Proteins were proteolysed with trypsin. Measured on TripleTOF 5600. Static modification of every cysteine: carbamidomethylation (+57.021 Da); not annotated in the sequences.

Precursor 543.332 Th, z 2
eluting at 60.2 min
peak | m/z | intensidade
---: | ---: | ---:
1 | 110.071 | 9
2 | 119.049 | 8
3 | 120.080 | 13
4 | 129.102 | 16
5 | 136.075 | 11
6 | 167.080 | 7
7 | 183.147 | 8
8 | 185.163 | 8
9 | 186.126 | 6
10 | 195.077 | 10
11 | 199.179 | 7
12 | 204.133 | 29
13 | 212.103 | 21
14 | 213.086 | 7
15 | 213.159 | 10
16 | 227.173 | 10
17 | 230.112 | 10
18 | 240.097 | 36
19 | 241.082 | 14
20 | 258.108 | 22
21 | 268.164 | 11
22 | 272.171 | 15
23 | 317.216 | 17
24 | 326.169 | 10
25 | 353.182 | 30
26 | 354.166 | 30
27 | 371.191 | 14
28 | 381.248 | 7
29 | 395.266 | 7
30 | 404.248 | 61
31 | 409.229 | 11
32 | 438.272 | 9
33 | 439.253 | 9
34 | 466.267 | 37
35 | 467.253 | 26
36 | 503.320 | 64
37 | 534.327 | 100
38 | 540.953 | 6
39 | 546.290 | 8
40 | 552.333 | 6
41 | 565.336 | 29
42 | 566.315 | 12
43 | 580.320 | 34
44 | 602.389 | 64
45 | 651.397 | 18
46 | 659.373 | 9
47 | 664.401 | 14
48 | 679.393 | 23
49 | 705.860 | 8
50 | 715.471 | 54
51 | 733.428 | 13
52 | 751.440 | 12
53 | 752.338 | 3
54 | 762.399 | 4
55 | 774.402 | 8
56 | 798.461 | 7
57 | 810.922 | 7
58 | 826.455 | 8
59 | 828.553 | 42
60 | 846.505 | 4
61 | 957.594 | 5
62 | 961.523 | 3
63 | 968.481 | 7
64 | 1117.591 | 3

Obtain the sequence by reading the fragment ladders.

Given a precursor m/z of 543.332 and a charge of 2+, the neutral mass equals 1084.649 Da.

Start at 19.018 (water plus a proton) and follow the y series from the C-terminus:
y2 204.133: +185.115 = a gap, perhaps G + K
y3 317.216: +113.083 = L/I
y4 404.248: +87.032 = S
y5 503.320: +99.072 = V
y6 602.389: +99.069 = V
y7 715.471: +113.082 = L/I
y8 828.553: +113.082 = L/I
y9 957.594: +129.041 = E
MH+ - last y ion: 128.06 = Q

b series, N-terminal residue first, counted from a proton (1.007):
b2 258.108: +257.101 = a gap, perhaps A + W, or C(+57.02) + P, or E + Q
b3 371.191: +113.083 = L/I

Sequence with mass gaps: QELLVVSL[185.115 Da]. L = Leu or Ile.

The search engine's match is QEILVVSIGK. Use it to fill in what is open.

GK accounts for the 185.115 gap (calc. 185.116).
The whole peptide comes to 1084.649 Da, against 1084.649 measured.

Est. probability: 0.99
Peak identities: 204.133 y2; 317.216 y3; 404.248 y4; 503.320 y5; 602.389 y6; 715.471 y7; 828.553 y8; 957.594 y9; 258.108 b2; 371.191 b3; 129.102 y1-H2O; 240.097 b2-H2O; 241.082 b2-NH3; 353.182 b3-H2O; 354.166 b3-NH3; 466.267 b4-H2O; 467.253 b4-NH3; 565.336 b5-H2O; 566.315 b5-NH3; 664.401 b6-H2O; 751.440 b7-H2O; 230.112 a2; 534.327 p-H2O²⁺; 185.163 LV-CO internal; 199.179 IL-CO internal; 213.159 LV internal; 227.173 IL internal